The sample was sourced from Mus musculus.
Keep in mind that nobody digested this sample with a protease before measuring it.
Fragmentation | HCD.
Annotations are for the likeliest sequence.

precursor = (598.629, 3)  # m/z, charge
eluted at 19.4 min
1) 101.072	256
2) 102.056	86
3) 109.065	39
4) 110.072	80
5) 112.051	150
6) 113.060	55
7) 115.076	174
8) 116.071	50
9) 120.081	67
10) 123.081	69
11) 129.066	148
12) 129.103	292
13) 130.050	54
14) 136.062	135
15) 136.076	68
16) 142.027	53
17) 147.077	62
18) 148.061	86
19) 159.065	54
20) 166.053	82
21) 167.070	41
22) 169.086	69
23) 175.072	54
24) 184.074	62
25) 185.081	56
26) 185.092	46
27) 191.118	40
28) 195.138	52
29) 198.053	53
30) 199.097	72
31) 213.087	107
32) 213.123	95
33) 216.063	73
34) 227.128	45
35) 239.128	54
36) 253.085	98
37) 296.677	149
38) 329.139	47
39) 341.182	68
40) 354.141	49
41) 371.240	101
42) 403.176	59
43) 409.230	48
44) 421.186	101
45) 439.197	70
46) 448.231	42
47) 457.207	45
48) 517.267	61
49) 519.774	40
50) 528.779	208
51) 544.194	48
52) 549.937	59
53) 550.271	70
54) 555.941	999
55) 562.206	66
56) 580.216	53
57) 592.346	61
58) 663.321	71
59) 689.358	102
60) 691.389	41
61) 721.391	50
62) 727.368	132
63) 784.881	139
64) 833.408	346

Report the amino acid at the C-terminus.
Glutamate, written E.

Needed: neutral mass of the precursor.
The value is 1792.865 Da, the product of (m/z − 1.00728) and 3.

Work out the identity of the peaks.
y1 +E at 148.06 | y6 at 689.36 | y7 2+ +K at 409.23 | y9 2+ +SE at 517.27 | y11 2+ +YE at 663.32 | y12 2+ +K at 727.37 | y13 2+ +D at 784.88 | y14 2+ +P at 833.41 | y14 3+ at 555.94 | b2 +GA at 129.07 | y1-H2O at 130.05 | a2 at 101.07 | PDK internal at 341.18 | imm(E) at 102.06 | imm(Y) at 136.08

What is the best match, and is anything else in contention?
GAPDKYESEKQRLGSE, probability 99%